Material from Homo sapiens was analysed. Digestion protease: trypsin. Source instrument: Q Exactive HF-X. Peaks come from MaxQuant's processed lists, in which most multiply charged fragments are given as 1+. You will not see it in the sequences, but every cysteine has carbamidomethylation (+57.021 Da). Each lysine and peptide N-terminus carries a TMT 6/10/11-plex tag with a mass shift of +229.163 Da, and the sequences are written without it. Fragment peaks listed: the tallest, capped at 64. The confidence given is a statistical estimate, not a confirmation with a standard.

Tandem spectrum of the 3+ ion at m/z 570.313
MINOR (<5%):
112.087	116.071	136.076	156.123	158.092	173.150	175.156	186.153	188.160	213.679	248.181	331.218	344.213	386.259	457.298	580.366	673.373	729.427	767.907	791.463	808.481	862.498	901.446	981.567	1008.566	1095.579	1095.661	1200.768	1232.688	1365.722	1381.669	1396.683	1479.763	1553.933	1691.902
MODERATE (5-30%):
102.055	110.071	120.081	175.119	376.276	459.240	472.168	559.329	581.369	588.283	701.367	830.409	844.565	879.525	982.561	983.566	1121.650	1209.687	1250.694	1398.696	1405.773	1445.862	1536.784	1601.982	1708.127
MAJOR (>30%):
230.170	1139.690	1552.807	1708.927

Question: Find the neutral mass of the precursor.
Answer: Using (m/z − 1.00728) × 3, the mass is 1707.917 Da.

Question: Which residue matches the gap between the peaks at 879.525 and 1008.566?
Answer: Taking the difference yields 129.041, in agreement with glutamate (E), residue mass 129.043.

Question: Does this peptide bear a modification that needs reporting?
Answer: Modifications to report: none.

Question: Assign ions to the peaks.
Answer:
* 175.119 = y1+ +R
* 808.481 = y4+ +FKE
* 879.525 = y5+ +A
* 1008.566 = y6+ +E
* 1121.650 = y7+ +L
* 1250.694 = y8+ +E
* 1365.722 = y9+ +D
* 344.213 = b1+ +N
* 459.240 = b2+ +D
* 588.283 = b3+ +E
* 701.367 = b4+ +L
* 830.409 = b5+ +E
* 901.446 = b6+ +A
* 1405.773 = b8+ +FK
* 767.907 = b9++ +E
* 158.092 = y1-NH3+
* 791.463 = y4-NH3+
* 862.498 = y5-NH3+
* 1232.688 = y8-H2O+
* 673.373 = a4+
* 1708.927 = precursor+
* 102.055 = imm E
* 112.087 = imm R-NH3
* 120.081 = imm F
* 230.170 = intact tag

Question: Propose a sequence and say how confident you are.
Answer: {"NDELEAFKER": "99%"}

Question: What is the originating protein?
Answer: Hsp90 co-chaperone Cdc37 (CDC37, Q16543), residues 253 to 262.